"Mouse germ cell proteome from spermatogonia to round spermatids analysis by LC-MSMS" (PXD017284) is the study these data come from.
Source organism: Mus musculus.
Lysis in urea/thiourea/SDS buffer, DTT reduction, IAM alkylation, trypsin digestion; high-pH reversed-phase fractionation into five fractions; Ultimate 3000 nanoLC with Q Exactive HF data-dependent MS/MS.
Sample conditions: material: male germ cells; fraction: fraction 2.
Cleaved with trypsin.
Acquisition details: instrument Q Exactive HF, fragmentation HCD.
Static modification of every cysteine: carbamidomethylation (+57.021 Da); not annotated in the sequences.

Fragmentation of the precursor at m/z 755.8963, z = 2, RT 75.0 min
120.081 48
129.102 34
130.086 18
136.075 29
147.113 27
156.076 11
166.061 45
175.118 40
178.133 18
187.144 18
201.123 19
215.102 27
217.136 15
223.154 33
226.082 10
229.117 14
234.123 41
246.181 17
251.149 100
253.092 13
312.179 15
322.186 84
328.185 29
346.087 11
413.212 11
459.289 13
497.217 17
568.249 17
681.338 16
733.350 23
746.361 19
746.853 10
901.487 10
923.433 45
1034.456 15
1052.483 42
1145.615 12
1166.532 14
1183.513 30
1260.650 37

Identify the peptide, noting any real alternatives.
LHN(+0.98)MIVDLDNVVK, 99%

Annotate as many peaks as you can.
251.149 → b2
1260.650 → y11
129.102 → y1-H2O
223.154 → a2
328.185 → int. IVD
147.113 → y1
130.086 → y1-NH3
246.181 → y2
497.217 → b4
1166.532 → b10
459.289 → y4
1145.615 → y10
901.487 → y8

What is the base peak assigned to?
The signal at m/z 251.149 is annotated b2: the first 2 residues (LH), charge 1+.

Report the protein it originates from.
MICOS complex subunit Mic60 (Immt, Q8CAQ8), residues 330 to 342.

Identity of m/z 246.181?
m/z 246.181 corresponds to y2, i.e. the last 2 residues (VK), charge 1+.

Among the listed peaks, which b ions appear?
b2, b4 and b10.